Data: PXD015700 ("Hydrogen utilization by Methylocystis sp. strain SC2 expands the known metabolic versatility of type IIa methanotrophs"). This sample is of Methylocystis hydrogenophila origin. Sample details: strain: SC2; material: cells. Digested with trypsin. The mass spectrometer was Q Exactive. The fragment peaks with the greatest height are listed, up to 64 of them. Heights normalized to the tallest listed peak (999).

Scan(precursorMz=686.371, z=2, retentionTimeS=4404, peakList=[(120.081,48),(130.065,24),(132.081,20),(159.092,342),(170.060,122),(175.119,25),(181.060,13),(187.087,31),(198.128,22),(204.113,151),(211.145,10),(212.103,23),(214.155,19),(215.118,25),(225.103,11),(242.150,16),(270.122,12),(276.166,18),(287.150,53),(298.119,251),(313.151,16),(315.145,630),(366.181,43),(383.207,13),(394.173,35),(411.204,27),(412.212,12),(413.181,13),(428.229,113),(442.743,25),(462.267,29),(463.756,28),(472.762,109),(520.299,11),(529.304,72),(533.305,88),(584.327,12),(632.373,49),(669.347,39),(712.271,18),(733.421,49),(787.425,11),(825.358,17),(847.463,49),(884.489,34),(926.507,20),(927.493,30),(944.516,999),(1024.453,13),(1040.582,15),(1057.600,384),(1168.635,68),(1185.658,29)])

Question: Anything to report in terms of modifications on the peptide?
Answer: No reportable modification.

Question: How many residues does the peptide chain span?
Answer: It contains 12 residues.

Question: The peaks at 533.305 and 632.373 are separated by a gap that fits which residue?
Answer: Observed 99.068, residue mass 99.068, matched to valine (V).

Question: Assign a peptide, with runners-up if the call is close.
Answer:
1. WQLPNTVASVTR (confidence 0.99)

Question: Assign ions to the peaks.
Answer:
  159.092 immonium W
  175.119 y1+
  211.145 internal LP
  212.103 internal PN
  214.155 internal QL-CO
  242.150 internal QL
  276.166 y2+
  287.150 a2+
  298.119 b2-NH3+
  313.151 internal PNT
  315.145 b2+
  411.204 b3-NH3+
  428.229 b3+
  462.267 y4+
  463.756 y9-H2O++
  472.762 y9++
  520.299 y10-H2O++
  529.304 y10++
  533.305 y5+
  584.327 y11-H2O++
  632.373 y6+
  733.421 y7+
  847.463 y8+
  926.507 y9-H2O+
  927.493 y9-NH3+
  944.516 y9+
  1040.582 y10-NH3+
  1057.600 y10+
  1168.635 y11-NH3+
  1185.658 y11+

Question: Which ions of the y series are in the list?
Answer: y1, y2, y4, y5, y6, y7, y8, y9, y10 and y11.